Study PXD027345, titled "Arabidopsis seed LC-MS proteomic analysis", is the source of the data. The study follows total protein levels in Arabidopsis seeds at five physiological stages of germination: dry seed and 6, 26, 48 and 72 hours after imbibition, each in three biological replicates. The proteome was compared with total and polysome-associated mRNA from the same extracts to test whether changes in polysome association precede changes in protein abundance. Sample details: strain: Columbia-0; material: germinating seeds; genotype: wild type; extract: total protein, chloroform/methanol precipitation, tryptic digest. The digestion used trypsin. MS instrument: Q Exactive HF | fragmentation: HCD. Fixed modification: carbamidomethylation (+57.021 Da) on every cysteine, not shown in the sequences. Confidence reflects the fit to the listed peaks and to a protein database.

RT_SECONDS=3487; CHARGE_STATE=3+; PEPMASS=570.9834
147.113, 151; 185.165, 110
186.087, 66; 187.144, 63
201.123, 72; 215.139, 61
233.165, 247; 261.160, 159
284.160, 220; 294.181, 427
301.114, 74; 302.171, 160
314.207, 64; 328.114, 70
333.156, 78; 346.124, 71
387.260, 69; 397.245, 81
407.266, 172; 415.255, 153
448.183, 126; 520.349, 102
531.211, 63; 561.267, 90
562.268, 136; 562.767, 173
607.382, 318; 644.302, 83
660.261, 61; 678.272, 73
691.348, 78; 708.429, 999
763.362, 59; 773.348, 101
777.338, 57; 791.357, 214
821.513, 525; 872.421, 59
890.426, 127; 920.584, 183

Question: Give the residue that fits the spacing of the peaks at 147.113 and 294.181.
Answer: Taking the difference yields 147.068, in agreement with phenylalanine (F), residue mass 147.068.

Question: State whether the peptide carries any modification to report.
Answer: The answer is no.

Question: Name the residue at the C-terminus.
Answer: The residue is lysine (K).

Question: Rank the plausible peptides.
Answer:
1. IFGQDTEVITSLIFK, confident

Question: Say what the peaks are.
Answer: y1 (147.113), int. GQ (186.087), int. IT-CO (187.144), int. SL (201.123), int. IT (215.139), a2 (233.165), b2 (261.160), int. ITS-H2O (284.160), y2 (294.181), int. GQD (301.114), int. ITS (302.171), int. VIT (314.207), int. DTE-H2O (328.114), int. FGQ (333.156), int. DTE (346.124), y3 (407.266), int. ITSL (415.255), int. FGQD (448.183), y4 (520.349), b5 (561.267), y5 (607.382), b6-H2O (644.302), y6 (708.429), a7 (763.362), b7-H2O (773.348), b7 (791.357), y7 (821.513), b8-H2O (872.421), b8 (890.426), y8 (920.584)